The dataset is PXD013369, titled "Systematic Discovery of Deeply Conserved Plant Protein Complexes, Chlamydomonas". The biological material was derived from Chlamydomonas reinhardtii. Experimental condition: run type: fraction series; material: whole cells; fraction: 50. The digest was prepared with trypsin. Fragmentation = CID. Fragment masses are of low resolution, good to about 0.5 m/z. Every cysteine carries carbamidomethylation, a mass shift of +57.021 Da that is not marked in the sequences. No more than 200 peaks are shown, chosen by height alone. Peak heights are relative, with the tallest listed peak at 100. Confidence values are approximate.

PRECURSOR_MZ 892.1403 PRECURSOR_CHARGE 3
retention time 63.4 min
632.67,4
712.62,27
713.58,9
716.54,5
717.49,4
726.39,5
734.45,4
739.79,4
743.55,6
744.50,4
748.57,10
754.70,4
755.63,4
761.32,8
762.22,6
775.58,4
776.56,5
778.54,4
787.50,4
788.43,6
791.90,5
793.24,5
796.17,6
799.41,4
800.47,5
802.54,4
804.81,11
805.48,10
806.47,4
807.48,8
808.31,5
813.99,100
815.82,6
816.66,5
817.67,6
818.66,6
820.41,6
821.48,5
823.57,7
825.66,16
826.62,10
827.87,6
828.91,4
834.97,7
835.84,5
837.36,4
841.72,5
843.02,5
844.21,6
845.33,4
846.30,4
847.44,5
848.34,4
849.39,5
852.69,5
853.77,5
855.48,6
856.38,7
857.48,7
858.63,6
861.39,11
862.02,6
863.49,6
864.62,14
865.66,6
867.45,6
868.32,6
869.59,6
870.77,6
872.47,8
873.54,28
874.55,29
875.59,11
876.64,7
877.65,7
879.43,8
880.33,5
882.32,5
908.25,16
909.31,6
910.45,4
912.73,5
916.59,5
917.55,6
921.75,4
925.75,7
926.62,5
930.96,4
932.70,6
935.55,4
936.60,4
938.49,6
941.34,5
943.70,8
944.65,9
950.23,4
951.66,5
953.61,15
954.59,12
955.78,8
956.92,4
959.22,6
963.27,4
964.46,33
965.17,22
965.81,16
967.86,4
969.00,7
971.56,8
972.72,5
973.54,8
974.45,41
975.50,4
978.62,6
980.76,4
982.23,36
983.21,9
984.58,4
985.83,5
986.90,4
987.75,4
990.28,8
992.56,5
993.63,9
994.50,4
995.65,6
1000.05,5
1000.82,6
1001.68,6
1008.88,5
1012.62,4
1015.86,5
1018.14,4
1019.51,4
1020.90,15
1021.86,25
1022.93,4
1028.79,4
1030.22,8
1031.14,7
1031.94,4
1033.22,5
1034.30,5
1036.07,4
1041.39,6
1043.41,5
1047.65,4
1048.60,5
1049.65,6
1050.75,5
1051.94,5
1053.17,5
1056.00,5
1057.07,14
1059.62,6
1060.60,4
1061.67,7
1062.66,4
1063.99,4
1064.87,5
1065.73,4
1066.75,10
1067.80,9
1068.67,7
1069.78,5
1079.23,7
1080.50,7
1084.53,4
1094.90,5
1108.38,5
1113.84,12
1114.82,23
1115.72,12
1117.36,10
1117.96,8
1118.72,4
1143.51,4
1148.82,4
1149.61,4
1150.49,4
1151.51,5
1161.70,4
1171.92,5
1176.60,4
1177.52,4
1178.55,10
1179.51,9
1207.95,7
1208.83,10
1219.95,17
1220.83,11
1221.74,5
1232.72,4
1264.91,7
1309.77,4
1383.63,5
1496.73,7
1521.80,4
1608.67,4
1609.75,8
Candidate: TASGTEQIEMQGDFLLQIPELLLK
ID confidence: 90%
Also possible: none found
Molecular formula: C119H196N28O39S
Calculated mass: 2673.3935 Da
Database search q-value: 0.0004
Precursor neutral mass: 2673.399 Da
Residues the ladder does not order: T1-I8, G12-F14, P19-K24
Marked peaks:
712.62 y6+
713.58 y6+ isotope
748.57 b14++
788.43 b8+
813.99 y14++
825.66 y7+
826.62 y7+ isotope
861.39 b16++
917.55 b9+
953.61 y8+
954.59 y8+ isotope
982.23 b18++
1021.86 b19-H2O++
1066.75 y9+
1067.80 y9+ isotope
1176.60 b11+
1177.52 b11+ isotope